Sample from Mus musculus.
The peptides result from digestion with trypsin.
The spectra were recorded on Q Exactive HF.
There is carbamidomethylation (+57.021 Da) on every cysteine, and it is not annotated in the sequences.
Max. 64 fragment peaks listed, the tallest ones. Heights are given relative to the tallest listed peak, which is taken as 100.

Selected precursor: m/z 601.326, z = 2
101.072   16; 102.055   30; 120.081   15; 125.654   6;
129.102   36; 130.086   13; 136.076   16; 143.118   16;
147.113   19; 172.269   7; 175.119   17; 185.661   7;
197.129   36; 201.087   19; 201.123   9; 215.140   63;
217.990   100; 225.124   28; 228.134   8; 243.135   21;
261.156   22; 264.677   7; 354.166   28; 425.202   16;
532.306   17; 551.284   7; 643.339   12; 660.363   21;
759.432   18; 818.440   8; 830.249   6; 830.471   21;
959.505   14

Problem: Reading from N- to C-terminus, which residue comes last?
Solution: Lysine, K.

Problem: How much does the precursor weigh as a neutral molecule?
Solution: 1200.637 Da, obtained as 2 × (m/z − 1.00728).

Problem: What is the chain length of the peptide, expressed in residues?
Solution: Number of residues: 11.

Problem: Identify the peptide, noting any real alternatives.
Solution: {"ELEAVQSAINK": "firm, 99%"}

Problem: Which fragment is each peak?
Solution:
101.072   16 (imm(Q)); 102.055   30 (a1); 120.081   15 (n/a); 125.654   6 (n/a);
129.102   36 (y1-H2O); 130.086   13 (y1-NH3); 136.076   16 (n/a); 143.118   16 (n/a);
147.113   19 (y1); 172.269   7 (n/a); 175.119   17 (n/a); 185.661   7 (n/a);
197.129   36 (n/a); 201.087   19 (EA internal); 201.123   9 (n/a); 215.140   63 (a2);
217.990   100 (n/a); 225.124   28 (b2-H2O); 228.134   8 (VQ internal); 243.135   21 (b2);
261.156   22 (y2); 264.677   7 (n/a); 354.166   28 (b3-H2O); 425.202   16 (b4-H2O);
532.306   17 (y5); 551.284   7 (n/a); 643.339   12 (y6-NH3); 660.363   21 (y6);
759.432   18 (y7); 818.440   8 (n/a); 830.249   6 (n/a); 830.471   21 (y8);
959.505   14 (y9)

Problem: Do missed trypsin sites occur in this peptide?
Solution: The peptide contains none.

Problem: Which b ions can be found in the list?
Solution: b2.

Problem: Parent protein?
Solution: Titin (Ttn, A2ASS6), residues 4537 to 4547.